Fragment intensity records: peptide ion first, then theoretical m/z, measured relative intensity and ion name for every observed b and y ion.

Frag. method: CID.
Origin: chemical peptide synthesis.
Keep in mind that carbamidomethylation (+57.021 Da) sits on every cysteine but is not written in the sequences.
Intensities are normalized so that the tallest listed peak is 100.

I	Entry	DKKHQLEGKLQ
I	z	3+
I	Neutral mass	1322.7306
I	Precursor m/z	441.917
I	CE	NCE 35
# 质荷比  相对强度 [%]  归属
147.076  8  y1
244.129  16  b2
260.160  5  y2
319.174  8  b5^2
344.205  5  y6^2
372.224  13  b3
375.716  32  b6^2
388.255  5  y3
408.235  8  y7^2
445.277  8  y4
468.749  11  b8^2
476.764  45  y8^2
509.283  8  b4
532.796  26  b9^2
540.812  100  y9^2
574.320  29  y5
589.338  82  b10^2
604.859  3  y10^2
687.404  18  y6
$$$$

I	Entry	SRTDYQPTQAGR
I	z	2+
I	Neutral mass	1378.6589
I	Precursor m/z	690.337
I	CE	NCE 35
# 质荷比  相对强度 [%]  归属
244.140  4  b2
303.178  2  y3
345.188  2  b3
431.236  2  y4
460.215  72  b4
532.284  2  y5
574.770  2  b10^2
623.278  7  b5
629.337  41  y6
646.821  3  y11^2
751.337  29  b6
757.395  9  y7
848.390  1  b7
920.458  100  y8
949.437  3  b8
1035.485  8  y9
1077.496  5  b9
1136.533  15  y10
1148.533  4  b10
1205.555  8  b11
$$$$

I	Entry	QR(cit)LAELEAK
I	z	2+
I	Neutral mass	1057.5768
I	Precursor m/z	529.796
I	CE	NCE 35
# 质荷比  相对强度 [%]  归属
218.150  40  y2
286.151  3  b2
347.193  3  y3
356.703  1  b6^2
399.235  1  b3
421.224  2  b7^2
456.743  1  b8^2
460.277  19  y4
465.766  55  y8^2
470.272  4  b4
589.319  3  y5
599.315  23  b5
660.356  3  y6
712.399  17  b6
773.440  7  y7
841.441  100  b7
912.479  30  b8
930.525  6  y8
$$$$

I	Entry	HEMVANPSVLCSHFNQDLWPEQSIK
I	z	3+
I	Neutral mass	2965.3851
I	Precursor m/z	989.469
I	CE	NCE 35
# 质荷比  相对强度 [%]  归属
398.149  5  b3
444.235  2  y7^2
475.287  8  y4
497.218  15  b4
500.777  2  y8^2
539.771  2  b10^2
558.290  2  y9^2
568.255  13  b5
604.330  3  y5
619.786  4  b11^2
622.320  2  y10^2
663.302  3  b12^2
682.298  23  b6
701.383  75  y6
731.832  11  b13^2
752.875  3  y12^2
779.350  2  b7
805.366  15  b14^2
821.405  8  y13^2
862.388  13  b15^2
864.921  7  y14^2
866.383  11  b8
887.462  26  y7
926.417  32  b16^2
944.936  5  y15^2
965.451  18  b9
1000.546  15  y8
1001.478  15  y16^2
1040.472  26  b18^2
1078.535  7  b10
1094.528  4  y18^2
1115.573  13  y9
1133.512  88  b19^2
1143.055  54  y19^2
1182.038  3  b20^2
1200.076  5  y20^2
1235.595  62  y21^2
1238.566  5  b11
1243.632  7  y10
1246.560  4  b21^2
1285.129  39  y22^2
1310.589  5  b22^2
1350.649  100  y23^2
1357.675  6  y11
1410.647  6  b24^2
1415.170  8  y24^2
1504.743  11  y12
1641.802  2  y13
1728.834  3  y14
$$$$

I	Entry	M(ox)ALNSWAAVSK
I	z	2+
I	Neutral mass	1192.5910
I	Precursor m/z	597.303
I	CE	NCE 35
# 质荷比  相对强度 [%]  归属
219.080  23  b2
234.145  33  y2
332.164  39  b3
333.213  16  y3
404.250  16  y4
446.207  15  b4
475.287  19  y5
488.267  4  y9^2
533.239  10  b5
661.367  20  y6
719.318  4  b6
748.399  35  y7
790.355  4  b7
861.392  8  b8
862.442  100  y8
960.461  29  b9
975.526  47  y9
1046.563  5  y10
1047.493  4  b10
$$$$